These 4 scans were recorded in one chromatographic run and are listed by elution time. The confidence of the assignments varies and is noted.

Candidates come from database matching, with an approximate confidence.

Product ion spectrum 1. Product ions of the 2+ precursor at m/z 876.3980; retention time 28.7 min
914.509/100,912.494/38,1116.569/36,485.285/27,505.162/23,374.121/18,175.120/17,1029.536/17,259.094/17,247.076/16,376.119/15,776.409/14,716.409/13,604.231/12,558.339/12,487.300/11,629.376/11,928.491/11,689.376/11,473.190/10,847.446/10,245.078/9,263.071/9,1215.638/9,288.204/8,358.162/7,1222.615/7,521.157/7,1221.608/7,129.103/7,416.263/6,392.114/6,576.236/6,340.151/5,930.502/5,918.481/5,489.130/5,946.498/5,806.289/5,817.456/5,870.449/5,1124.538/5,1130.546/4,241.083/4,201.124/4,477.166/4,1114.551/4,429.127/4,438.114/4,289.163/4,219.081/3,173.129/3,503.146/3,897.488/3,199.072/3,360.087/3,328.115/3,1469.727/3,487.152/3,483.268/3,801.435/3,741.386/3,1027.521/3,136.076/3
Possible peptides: unidentified

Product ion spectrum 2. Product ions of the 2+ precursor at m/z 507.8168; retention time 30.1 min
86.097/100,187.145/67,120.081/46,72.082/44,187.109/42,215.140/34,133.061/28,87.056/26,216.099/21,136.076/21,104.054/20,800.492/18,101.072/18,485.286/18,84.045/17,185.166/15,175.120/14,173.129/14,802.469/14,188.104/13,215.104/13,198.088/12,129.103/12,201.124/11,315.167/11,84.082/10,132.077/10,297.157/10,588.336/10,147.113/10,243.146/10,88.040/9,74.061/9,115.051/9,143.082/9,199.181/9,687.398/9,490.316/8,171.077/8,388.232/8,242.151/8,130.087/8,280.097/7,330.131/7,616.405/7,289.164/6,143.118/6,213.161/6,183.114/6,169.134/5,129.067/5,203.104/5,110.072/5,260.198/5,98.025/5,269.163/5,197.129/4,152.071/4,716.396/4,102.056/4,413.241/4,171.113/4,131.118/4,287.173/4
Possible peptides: {"TIIVAELQK": "60%"}
What each peak is: 72.08 -> imm V; 74.06 -> a(1); 84.05 -> imm E-H2O; 84.08 -> imm K-NH3; 86.10 -> imm L/I; 101.07 -> imm Q; 102.06 -> imm E; 129.10 -> y(1)-H2O; 130.09 -> y(1)-NH3; 147.11 -> y(1); 187.15 -> a(2); 197.13 -> b(2)-H2O; 215.14 -> b(2); 413.24 -> IVAE internal; 588.34 -> y(5); 800.49 -> y(7)

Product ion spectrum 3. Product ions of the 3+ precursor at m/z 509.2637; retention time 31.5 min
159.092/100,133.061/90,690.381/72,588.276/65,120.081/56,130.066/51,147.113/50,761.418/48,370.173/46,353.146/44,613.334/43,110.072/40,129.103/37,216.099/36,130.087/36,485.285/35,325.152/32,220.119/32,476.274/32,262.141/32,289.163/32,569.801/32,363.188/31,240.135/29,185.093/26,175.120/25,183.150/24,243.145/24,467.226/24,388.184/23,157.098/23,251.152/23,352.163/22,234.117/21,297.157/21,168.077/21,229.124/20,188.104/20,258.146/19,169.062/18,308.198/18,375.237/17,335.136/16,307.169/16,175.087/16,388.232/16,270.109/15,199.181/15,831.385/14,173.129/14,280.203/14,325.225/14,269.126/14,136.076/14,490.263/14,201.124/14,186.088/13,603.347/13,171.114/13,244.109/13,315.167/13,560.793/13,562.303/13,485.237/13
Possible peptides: {"QGTTPPIW(diox)HLTDK": "85%"}
What each peak is: 110.07 -> imm H; 129.10 -> y(1)-H2O; 130.09 -> y(1)-NH3; 147.11 -> y(1); 159.09 -> imm W; 168.08 -> b(2)-H2O; 169.06 -> b(2)-NH3; 186.09 -> b(2); 262.14 -> y(2); 269.13 -> b(3)-H2O; 270.11 -> b(3)-NH3; 307.17 -> y(5)^2; 308.20 -> PPI internal; 363.19 -> y(3); 370.17 -> b(4)-H2O; 388.18 -> b(4); 467.23 -> b(5)-H2O; 476.27 -> y(4); 485.24 -> b(5); 560.79 -> y(9)-H2O^2; 569.80 -> y(9)^2; 613.33 -> y(5)

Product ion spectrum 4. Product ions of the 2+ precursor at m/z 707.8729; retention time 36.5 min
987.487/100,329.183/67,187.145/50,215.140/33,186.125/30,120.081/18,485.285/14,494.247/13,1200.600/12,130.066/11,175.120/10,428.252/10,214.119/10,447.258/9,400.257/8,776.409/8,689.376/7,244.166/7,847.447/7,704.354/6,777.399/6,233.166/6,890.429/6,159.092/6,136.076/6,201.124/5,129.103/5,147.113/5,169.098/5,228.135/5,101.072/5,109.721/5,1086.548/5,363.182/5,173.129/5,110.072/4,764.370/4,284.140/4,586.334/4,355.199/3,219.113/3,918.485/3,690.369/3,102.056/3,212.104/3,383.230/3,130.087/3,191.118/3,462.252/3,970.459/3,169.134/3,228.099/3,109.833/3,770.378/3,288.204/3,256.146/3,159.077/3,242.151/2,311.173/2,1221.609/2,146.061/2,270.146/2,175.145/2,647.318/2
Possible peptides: {"TINVPWNQVGMR": "99%"}
What each peak is: 101.07 -> imm Q; 159.09 -> imm W; 175.12 -> y(1); 186.13 -> NV-CO internal; 187.15 -> a(2); 214.12 -> NV internal; 215.14 -> b(2); 228.14 -> IN internal; 256.15 -> PW-CO internal; 284.14 -> PW internal; 311.17 -> b(3)-H2O; 329.18 -> b(3); 363.18 -> y(3); 400.26 -> a(4); 428.25 -> b(4); 462.25 -> y(4); 494.25 -> y(8)^2; 704.35 -> y(6); 890.43 -> y(7); 970.46 -> y(8)-NH3; 987.49 -> y(8); 1086.55 -> y(9); 1200.60 -> y(10)

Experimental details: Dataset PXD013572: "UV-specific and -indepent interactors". The sample comes from Homo sapiens. Recorded for this sample: strain: U2OS Flp-In/T-REx; material: cells, chromatin-enriched fraction; treatment: UV-C irradiation; dose: 20 J/m2; time: 1 h after UV; medium: DMEM with 10% fetal bovine serum. Digestion of the proteins employed trypsin. Mass spectrometer Q Exactive, fragmentation HCD.